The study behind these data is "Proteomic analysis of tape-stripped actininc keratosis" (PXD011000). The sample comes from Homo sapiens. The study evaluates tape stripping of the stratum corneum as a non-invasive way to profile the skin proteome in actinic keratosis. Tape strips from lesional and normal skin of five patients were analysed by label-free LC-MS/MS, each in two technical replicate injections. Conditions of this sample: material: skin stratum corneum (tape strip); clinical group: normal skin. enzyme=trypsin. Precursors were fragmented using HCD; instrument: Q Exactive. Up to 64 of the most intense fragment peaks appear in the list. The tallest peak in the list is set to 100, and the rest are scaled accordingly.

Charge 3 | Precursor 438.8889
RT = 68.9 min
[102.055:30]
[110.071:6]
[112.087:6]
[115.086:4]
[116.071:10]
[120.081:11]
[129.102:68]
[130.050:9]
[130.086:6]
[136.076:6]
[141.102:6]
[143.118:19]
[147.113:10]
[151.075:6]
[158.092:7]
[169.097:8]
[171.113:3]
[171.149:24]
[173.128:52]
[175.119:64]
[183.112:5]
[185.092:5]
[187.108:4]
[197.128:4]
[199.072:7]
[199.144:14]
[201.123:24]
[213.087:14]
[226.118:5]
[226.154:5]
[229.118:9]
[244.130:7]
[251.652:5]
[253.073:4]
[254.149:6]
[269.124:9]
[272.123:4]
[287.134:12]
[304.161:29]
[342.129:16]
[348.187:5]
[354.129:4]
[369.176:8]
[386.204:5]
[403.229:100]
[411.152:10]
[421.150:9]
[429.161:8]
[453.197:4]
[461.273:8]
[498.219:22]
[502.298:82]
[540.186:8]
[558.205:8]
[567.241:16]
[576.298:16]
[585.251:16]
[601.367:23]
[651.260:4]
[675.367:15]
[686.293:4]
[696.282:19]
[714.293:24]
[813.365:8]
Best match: [Carbamidomethyl]-VPDESEVVVER - fair, 75%
Fragment ions:
ion	m/z
imm(E)	102.055
imm(R-NH3)	112.087
a1	129.102
y1-NH3	158.092
internal-VV-CO	171.149
y1	175.119
internal-PD-CO	185.092
internal-VV	199.144
internal-EV-CO	201.123
internal-PD	213.087
a2	226.154
internal-EV	229.118
y4++	251.652
b2	254.149
y2-NH3	287.134
y2	304.161
internal-PDE	342.129
b3	369.176
y3-NH3	386.204
y3	403.229
internal-PDES	429.161
b4	498.219
y4	502.298
internal-PDESE	558.205
b5-H2O	567.241
b5	585.251
y5	601.367
b6-H2O	696.282
b6	714.293
b7	813.365